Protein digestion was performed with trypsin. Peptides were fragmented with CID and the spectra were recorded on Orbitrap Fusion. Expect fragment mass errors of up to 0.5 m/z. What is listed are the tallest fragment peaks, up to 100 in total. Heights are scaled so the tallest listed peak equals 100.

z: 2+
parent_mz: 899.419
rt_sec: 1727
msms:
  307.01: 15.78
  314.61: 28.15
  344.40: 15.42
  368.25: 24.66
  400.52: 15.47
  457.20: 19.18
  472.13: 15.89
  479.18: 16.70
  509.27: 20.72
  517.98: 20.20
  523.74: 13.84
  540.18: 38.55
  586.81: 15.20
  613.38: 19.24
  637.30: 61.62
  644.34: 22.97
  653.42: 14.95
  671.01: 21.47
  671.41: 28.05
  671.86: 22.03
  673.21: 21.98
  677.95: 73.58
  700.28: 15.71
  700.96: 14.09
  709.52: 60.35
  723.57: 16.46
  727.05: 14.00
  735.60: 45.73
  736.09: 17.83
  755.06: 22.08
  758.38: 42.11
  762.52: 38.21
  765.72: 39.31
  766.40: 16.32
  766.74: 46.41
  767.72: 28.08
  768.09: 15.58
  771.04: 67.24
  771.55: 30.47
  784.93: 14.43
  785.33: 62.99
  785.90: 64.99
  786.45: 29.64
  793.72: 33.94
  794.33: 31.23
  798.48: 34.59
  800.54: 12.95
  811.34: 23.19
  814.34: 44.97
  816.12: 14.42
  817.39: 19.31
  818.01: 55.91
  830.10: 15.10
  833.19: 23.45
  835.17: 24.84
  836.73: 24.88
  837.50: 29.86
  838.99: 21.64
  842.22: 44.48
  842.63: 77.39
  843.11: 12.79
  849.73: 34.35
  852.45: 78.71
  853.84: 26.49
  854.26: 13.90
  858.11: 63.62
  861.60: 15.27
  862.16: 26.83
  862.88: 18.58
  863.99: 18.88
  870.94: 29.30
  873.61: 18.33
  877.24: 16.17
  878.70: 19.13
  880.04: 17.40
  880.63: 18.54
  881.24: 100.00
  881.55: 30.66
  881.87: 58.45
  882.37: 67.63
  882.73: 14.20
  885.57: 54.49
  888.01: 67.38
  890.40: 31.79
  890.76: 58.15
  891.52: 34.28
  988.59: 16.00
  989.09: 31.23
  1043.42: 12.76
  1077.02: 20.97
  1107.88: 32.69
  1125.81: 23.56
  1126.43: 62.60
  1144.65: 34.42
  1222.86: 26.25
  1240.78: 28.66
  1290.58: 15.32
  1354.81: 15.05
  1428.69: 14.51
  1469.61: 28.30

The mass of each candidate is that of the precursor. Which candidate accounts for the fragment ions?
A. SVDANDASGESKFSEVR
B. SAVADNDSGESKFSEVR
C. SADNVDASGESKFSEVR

Answer B: SAVADNDSGESKFSEVR.

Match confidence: secure, 99%
What each peak is:
m/z 637.30: y_5
m/z 852.45: y_7
m/z 1354.81: y_12
m/z 677.95: y_12^2
m/z 1469.61: y_13
m/z 735.60: y_13^2
m/z 771.04: y_14^2
m/z 673.21: b_7
m/z 817.39: b_9
m/z 540.18: b_6-18
m/z 1290.58: b_13-18
m/z 890.76: precursor-18^2